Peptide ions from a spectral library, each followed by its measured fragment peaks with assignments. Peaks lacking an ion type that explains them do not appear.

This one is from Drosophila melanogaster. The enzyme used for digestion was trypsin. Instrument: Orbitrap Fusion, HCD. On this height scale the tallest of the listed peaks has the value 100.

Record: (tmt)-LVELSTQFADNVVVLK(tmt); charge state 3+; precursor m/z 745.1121
- <120.081, 32> <F immonium>
- <171.077, 3> <int ST-H2O>
- <171.149, 4> <int VV-CO>
- <186.124, 4> <int NV-CO>
- <187.071, 3> <int AD>
- <189.087, 2> <int ST>
- <191.118, 5> <int FA-CO>
- <199.144, 4> <int VV>
- <212.103, 4> <int TQ-H2O>
- <214.119, 4> <int NV>
- <219.113, 7> <int FA>
- <230.077, 9> <int DN>
- <230.114, 11> <int TQ>
- <230.170, 26> <cleaved tag>
- <248.139, 2> <int QF-CO>
- <276.134, 2> <int QF>
- <299.135, 2> <int STQ-H2O>
- <301.114, 6> <int ADN>
- <313.187, 2> <int NVV>
- <315.259, 4> <a(1)>
- <317.145, 3> <int STQ>
- <329.145, 6> <int DNV>
- <334.140, 9> <int FAD>
- <343.254, 13> <b(1)>
- <347.171, 2> <int QFA>
- <376.276, 72> <y(1)>
- <400.182, 5> <int ADNV>
- <414.328, 2> <a(2)>
- <442.323, 18> <b(2)>
- <448.183, 6> <int FADN>
- <462.198, 2> <int QFAD>
- <489.360, 81> <y(2)>
- <543.370, 3> <a(3)>
- <571.365, 58> <b(3)>
- <588.428, 81> <y(3)>
- <656.455, 4> <a(4)>
- <684.450, 52> <b(4)>
- <687.497, 100> <y(4)>
- <743.487, 2> <a(5)>
- <753.471, 18> <b(5)-H2O>
- <771.482, 42> <b(5)>
- <786.565, 7> <y(5)>
- <844.535, 3> <a(6)>
- <854.519, 19> <b(6)-H2O>
- <872.529, 18> <b(6)>
- <900.609, 4> <y(6)>
- <972.594, 6> <a(7)>
- <982.578, 15> <b(7)-H2O>
- <1000.588, 44> <b(7)>
- <1015.635, 5> <y(7)>
- <1086.673, 2> <y(8)>
- <1119.661, 2> <a(8)>
- <1147.657, 9> <b(8)>
- <1218.694, 4> <b(9)>
- <1219.698, 4> <b(9) isotope>
- <1333.721, 6> <b(10)>
- <1334.724, 7> <b(10) isotope>
- <1447.764, 2> <b(11)>
- <1448.767, 3> <b(11) isotope>
Est. probability: 99%

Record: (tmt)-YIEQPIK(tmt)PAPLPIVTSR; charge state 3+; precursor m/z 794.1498
- <158.093, 3> <y(1)-NH3>
- <169.097, 3> <int PA>
- <175.119, 14> <y(1)>
- <183.149, 13> <int PI-CO>
- <211.144, 12> <int PI>
- <230.170, 100> <cleaved tag>
- <245.124, 4> <y(2)-NH3>
- <262.151, 4> <y(2)>
- <266.150, 3> <int PAP>
- <310.212, 6> <int PIV>
- <346.172, 3> <y(3)-NH3>
- <363.199, 5> <y(3)>
- <365.239, 14> <a(1)>
- <379.234, 5> <int PAPL>
- <393.234, 41> <b(1)>
- <411.260, 3> <int PIVT>
- <421.281, 3> <int PLPI>
- <462.267, 5> <y(4)>
- <478.323, 7> <a(2)>
- <506.318, 23> <b(2)>
- <520.350, 2> <int PLPIV>
- <526.355, 3> <int K(tmt)PA>
- <568.402, 10> <int PIK(tmt)>
- <607.366, 6> <a(3)>
- <635.361, 41> <b(3)>
- <655.377, 5> <y(6)-NH3>
- <665.911, 54> <b(7)++>
- <666.412, 57> <b(7)++ isotope>
- <672.404, 19> <y(6)>
- <696.462, 3> <int QPIK(tmt)>
- <704.449, 11> <y(11)++>
- <704.950, 14> <y(11)++ isotope>
- <714.438, 2> <b(8)++>
- <714.939, 3> <b(8)++ isotope>
- <735.425, 11> <a(4)>
- <736.494, 5> <int PIK(tmt)PA>
- <749.956, 16> <b(9)++>
- <750.458, 21> <b(9)++ isotope>
- <763.420, 52> <b(4)>
- <785.489, 3> <y(7)>
- <788.481, 4> <prec-NH3+++>
- <809.517, 13> <y(13)++>
- <810.019, 22> <y(13)++ isotope>
- <855.025, 12> <b(11)++>
- <855.526, 23> <b(11)++ isotope>
- <860.472, 6> <b(5)>
- <865.039, 5> <y(14)-NH3++>
- <882.542, 29> <y(8)>
- <945.563, 4> <a(6)>
- <953.579, 7> <y(9)>
- <960.094, 2> <b(13)++>
- <960.595, 5> <b(13)++ isotope>
- <973.556, 10> <b(6)>
- <994.609, 3> <y(16)++>
- <1032.621, 3> <y(10)-H2O>
- <1033.612, 4> <y(10)-NH3>
- <1050.632, 79> <y(10)>
- <1407.891, 4> <y(11)>
- <1408.894, 6> <y(11) isotope>
- <1618.028, 3> <y(13)>
- <1619.031, 4> <y(13) isotope>
Est. probability: 99%

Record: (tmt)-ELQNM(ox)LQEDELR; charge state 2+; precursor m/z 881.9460
- <158.092, 6> <y(1)-NH3>
- <175.119, 25> <y(1)>
- <230.170, 30> <cleaved tag>
- <271.176, 6> <y(2)-NH3>
- <288.202, 32> <y(2)>
- <331.217, 19> <a(1)>
- <355.124, 1> <int QED-H2O>
- <356.108, 3> <int EDE-H2O>
- <359.212, 40> <b(1)>
- <373.135, 2> <int QED>
- <374.119, 2> <int EDE>
- <399.234, 3> <y(3)-H2O>
- <400.219, 2> <y(3)-NH3>
- <417.245, 35> <y(3)>
- <444.301, 8> <a(2)>
- <472.296, 20> <b(2)>
- <502.177, 1> <int QEDE>
- <515.245, 2> <y(4)-NH3>
- <532.272, 11> <y(4)>
- <572.360, 7> <a(3)>
- <600.354, 24> <b(3)>
- <661.315, 4> <y(5)>
- <686.403, 13> <a(4)>
- <714.397, 24> <b(4)>
- <771.364, 1> <y(6)-H2O>
- <772.346, 2> <y(6)-NH3>
- <789.372, 6> <y(6)>
- <797.434, 16> <b(5)-CH4SO>
- <849.945, 100> <prec-CH4SO++>
- <861.433, 4> <b(5)>
- <885.430, 1> <y(7)-NH3>
- <902.457, 10> <y(7)>
- <910.519, 11> <b(6)-CH4SO>
- <974.518, 3> <b(6)>
- <985.494, 9> <y(8)-CH4SO>
- <1038.576, 7> <b(7)-CH4SO>
- <1099.536, 11> <y(9)-CH4SO>
- <1167.620, 4> <b(8)-CH4SO>
- <1227.594, 8> <y(10)-CH4SO>
- <1282.646, 10> <b(9)-CH4SO>
- <1340.678, 15> <y(11)-CH4SO>
- <1411.688, 6> <b(10)-CH4SO>
Est. probability: 99%

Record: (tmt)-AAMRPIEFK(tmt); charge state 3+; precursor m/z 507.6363
- <120.081, 10> <F immonium>
- <230.170, 100> <cleaved tag>
- <273.211, 11> <a(1)>
- <301.206, 17> <b(1)>
- <330.195, 31> <b(4)++>
- <340.185, 7> <int PIE>
- <344.248, 6> <a(2)>
- <370.208, 12> <b(5)-NH3++>
- <372.243, 44> <b(2)>
- <376.274, 54> <y(1)>
- <431.764, 8> <y(5)++>
- <475.288, 5> <a(3)>
- <499.785, 15> <b(7)++>
- <501.301, 5> <y(6)-NH3++>
- <503.283, 33> <b(3)>
- <523.342, 63> <y(2)>
- <573.318, 4> <b(8)++>
- <610.853, 13> <y(8)++>
- <634.374, 15> <y(3)-H2O>
- <642.358, 72> <b(4)-NH3>
- <652.385, 66> <y(3)>
- <659.384, 4> <b(4)>
- <765.469, 18> <y(4)>
- <852.495, 10> <b(6)-NH3>
- <862.521, 59> <y(5)>
- <981.534, 7> <b(7)-NH3>
Est. probability: 99%